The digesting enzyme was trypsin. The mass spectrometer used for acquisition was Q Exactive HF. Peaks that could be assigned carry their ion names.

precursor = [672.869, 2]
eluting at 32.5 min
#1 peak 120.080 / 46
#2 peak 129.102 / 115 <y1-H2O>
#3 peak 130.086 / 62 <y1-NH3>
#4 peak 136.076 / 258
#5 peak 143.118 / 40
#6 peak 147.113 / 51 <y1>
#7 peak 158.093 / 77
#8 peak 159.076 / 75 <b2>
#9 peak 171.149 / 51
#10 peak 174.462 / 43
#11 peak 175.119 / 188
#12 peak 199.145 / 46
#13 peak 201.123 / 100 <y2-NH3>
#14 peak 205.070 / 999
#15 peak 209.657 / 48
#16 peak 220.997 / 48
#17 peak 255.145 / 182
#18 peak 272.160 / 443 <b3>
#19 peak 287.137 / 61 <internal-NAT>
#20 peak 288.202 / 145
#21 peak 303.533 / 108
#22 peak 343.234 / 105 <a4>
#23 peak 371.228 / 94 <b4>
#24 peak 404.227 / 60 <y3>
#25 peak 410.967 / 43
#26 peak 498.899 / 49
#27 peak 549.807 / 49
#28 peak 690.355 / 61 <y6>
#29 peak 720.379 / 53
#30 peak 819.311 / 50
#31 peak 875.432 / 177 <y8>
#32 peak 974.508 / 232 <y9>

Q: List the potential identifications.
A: TGIVVNATNAWAK (prob. 0.99)

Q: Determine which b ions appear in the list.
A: b2, b3 and b4.

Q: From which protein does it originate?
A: FAD-binding oxidoreductase (PFDSM3638_06220, A0A5C0XVR0), residues 194 to 206.

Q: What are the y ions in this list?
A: y1, y3, y6, y8 and y9.